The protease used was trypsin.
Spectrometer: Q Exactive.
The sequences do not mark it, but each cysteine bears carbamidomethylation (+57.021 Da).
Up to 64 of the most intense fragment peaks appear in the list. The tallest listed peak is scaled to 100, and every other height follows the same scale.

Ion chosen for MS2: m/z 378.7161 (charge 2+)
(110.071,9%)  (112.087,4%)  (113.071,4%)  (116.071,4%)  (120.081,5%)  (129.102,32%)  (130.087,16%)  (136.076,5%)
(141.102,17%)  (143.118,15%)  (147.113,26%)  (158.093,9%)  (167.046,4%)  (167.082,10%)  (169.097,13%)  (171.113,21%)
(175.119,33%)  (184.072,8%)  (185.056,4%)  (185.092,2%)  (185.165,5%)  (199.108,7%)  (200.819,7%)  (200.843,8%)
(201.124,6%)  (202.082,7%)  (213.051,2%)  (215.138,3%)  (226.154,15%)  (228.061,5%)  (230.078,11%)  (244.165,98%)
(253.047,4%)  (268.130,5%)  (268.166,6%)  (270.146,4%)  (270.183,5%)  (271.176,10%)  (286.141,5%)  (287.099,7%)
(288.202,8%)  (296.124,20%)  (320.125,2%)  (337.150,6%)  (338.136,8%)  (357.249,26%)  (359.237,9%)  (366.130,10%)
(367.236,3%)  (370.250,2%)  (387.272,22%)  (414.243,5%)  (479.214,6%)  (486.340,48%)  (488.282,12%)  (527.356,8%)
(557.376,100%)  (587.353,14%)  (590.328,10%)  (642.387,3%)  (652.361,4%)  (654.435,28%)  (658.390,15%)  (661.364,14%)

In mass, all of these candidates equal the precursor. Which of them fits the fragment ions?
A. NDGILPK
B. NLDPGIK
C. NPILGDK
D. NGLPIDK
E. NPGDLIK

A fits best. Matched b and y ions: 7 for A, 2 for B, 2 for C, 2 for D and 2 for E.

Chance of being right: 0.99
Annotated peaks: {"244.165": "y2", "129.102": "y1-18", "147.113": "y1", "357.249": "y3", "130.087": "y1-17", "226.154": "y2-18", "230.078": "b2", "527.356": "y5", "202.082": "a2", "287.099": "b3", "286.141": "int. DGI", "642.387": "y6", "213.051": "b2-17"}